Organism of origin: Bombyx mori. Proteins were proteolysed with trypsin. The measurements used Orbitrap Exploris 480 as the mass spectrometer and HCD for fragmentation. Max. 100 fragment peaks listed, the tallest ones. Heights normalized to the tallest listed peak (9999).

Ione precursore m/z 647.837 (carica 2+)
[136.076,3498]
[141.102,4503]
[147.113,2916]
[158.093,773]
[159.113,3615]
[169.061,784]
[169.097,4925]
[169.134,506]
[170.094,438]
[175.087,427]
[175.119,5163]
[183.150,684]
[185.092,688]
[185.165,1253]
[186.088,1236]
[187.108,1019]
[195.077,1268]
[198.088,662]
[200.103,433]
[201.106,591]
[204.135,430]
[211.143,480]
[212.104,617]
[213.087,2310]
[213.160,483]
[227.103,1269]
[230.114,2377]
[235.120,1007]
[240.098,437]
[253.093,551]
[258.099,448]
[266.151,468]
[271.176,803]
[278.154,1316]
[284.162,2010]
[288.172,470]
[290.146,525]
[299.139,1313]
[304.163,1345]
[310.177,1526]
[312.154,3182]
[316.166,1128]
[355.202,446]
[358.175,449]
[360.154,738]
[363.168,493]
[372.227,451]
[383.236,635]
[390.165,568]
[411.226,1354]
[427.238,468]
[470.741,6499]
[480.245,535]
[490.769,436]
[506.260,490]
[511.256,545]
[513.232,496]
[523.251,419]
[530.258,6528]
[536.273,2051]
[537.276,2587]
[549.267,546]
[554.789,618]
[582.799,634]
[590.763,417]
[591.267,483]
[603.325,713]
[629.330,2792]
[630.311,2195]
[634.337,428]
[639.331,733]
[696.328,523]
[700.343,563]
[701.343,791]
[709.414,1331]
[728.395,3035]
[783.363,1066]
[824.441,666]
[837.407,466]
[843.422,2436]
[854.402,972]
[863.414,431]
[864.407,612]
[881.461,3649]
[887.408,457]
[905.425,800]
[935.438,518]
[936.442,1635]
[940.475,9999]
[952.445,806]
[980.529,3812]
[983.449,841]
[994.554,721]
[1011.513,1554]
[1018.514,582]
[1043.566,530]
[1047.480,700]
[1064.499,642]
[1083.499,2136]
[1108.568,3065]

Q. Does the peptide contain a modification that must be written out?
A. No modifications to list.

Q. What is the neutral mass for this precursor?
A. 1293.659 Da, i.e. (m/z − 1.00728) × 2.

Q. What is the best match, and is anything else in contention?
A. {"SVPAPDVVPEER": 0.99}

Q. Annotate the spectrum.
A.
175.119 → y1
304.163 → y2
530.258 → y4
629.330 → y5
728.395 → y6
843.422 → y7
940.475 → y8
470.741 → y8^2+
1011.513 → y9
506.260 → y9^2+
1108.568 → y10
554.789 → y10^2+
187.108 → b2
284.162 → b3
355.202 → b4
158.093 → y1-NH3
513.232 → y4-NH3
169.097 → b2-H2O
266.151 → b3-H2O
549.267 → b6-H2O
159.113 → a2
185.092 → int. PD-CO
213.087 → int. PD
227.103 → int. PE
312.154 → int. PDV
411.226 → int. PDVV
480.245 → int. PAPDV